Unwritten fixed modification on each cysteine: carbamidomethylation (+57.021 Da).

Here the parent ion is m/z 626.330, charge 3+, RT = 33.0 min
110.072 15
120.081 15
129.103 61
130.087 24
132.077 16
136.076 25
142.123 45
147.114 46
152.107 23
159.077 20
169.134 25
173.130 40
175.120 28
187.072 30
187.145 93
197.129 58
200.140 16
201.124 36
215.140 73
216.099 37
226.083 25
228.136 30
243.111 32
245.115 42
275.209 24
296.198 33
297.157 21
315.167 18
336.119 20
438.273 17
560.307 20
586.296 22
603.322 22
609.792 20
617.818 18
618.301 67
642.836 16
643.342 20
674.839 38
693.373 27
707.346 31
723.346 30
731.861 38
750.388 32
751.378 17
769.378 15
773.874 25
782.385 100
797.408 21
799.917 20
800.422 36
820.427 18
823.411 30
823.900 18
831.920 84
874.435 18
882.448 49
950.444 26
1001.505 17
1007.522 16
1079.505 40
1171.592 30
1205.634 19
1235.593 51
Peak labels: y1 (147.114), y2 (275.209), y3 (438.273), y7 (950.444), y8 (1079.505), y10 (1235.593), y10++ (618.301), y11++ (674.839), y12++ (731.861), y13++ (782.385), y14++ (831.920), y15++ (882.448), b2 (215.140), y1-H2O (129.103), y1-NH3 (130.087), y10-CH4SO (1171.592), y10-CH4SO++ (586.296), y10-NH3++ (609.792), y12-NH3++ (723.346), y13-CH4SO++ (750.388), y13-NH3++ (773.874), y14-CH4SO++ (799.917), y14-NH3++ (823.411), b2-H2O (197.129), b3-H2O (296.198), a2 (187.145), internal TV-CO (173.130), internal NL-CO (200.140), internal TV (201.124), internal TN (216.099), internal NL (228.136), internal VTN-H2O (297.157), internal VTN (315.167), imm. H (110.072), imm. Y (136.076), y14-CH4SO++ isotope (800.422)
Possible peptides:
* LTVTNLGVENM[Oxidation]NHYKK (confidence 99%)
PTMs: oxidation on M11 | Cleavages seen: 11 of 15 | Protein match: Tyrosine-protein phosphatase non-receptor type 9 (PTPN9, P43378) | Residues: 429-444 | Taxon: Homo sapiens | Measured neutral mass: 1875.968 Da

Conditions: Derived from Homo sapiens. Which fragmentation method? HCD.